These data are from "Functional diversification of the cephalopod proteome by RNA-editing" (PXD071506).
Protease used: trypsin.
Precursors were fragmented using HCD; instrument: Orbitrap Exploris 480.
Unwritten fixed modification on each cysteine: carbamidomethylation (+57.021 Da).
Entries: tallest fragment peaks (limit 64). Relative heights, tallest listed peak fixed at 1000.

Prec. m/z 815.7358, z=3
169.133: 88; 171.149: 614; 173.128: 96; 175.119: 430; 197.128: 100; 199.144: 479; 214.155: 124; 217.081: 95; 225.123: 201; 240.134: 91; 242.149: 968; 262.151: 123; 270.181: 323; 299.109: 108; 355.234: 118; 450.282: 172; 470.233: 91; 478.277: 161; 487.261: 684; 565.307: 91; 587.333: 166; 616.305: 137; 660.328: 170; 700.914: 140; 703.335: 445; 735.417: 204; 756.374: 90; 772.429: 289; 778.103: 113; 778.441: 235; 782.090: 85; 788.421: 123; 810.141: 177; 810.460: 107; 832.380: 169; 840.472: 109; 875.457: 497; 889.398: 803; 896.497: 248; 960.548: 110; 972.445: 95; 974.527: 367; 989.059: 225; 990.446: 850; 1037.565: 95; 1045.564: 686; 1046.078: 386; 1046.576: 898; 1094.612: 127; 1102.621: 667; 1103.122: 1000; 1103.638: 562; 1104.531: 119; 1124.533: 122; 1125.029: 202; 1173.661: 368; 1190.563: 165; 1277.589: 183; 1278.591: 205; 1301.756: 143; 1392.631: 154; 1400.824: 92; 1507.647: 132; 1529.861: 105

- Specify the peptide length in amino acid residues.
  The peptide is 23 residues long.

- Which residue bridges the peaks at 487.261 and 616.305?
  The observed gap, 129.044, agrees with the residue mass of glutamate (E), 129.043.

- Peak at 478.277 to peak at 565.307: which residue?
  The spacing comes out at 87.030. That corresponds to serine (S), residue mass 87.032.

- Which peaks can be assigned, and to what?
  242.149: int VAA, 990.446: y9, 889.398: y8, 487.261: y4, 171.149: a2, 199.144: b2, 703.335: y6, 175.119: y1, 270.181: b3, 1278.591: y12+i, 1277.589: y12, 450.282: a5, 832.380: y7, 1190.563: y11, 478.277: b5, 616.305: y5, 262.151: y2, 840.472: b8, 972.445: y9-H2O, 470.233: y4-NH3, 565.307: b6

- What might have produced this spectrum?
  {"VVAAHSFKVDNSSLTGESEPQSR": "high"}

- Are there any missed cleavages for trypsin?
  Missed cleavages: 1; C-terminal to K8.

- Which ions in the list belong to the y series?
  y1, y2, y4, y5, y6, y7, y8, y9, y11 and y12.